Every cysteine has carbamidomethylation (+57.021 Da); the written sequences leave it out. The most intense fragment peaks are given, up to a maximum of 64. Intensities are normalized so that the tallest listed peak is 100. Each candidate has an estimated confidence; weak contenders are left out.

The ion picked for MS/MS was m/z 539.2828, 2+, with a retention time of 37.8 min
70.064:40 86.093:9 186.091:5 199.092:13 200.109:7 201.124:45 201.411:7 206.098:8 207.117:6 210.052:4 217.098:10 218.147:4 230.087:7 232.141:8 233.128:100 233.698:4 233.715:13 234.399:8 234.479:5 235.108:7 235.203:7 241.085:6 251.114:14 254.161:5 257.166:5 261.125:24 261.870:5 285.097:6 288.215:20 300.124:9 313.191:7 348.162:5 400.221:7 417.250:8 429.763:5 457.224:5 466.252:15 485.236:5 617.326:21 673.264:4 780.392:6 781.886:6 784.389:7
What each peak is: P immonium = 70.064 | b2 = 201.124 | y3-NH3 = 400.221 | y3 = 417.250 | y5 = 617.326 | y6 = 780.392
Likeliest peptide: LSPYAEELR, probability 0.95
Modifications: none | Formula: C48H76N12O16 | Monoisotopic mass: 1076.5502 Da | Precursor error: +0.8 ppm | Protein match: Apolipoprotein A-IV (LOC125182720, A0A8B9EF10) | Taxon: Anser cygnoides | Measured neutral mass: 1076.551 Da | Residues whose order the peaks leave open: L1-S2, A5-E6, E7-R9

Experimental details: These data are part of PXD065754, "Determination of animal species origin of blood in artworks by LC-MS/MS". The study identifies species-specific tryptic peptides of blood proteins from seven animal species (cat, cow, dog, goose, hen, human, pig) to determine the animal origin of blood used in artworks. Reference blood samples, model blood coatings and samples from lacquer artworks were digested and analysed by LC-MS/MS. Reference samples were each measured three times. Experimental condition: extract: tryptic peptide digest. Protease for the digest: trypsin. Run on timsTOF HT.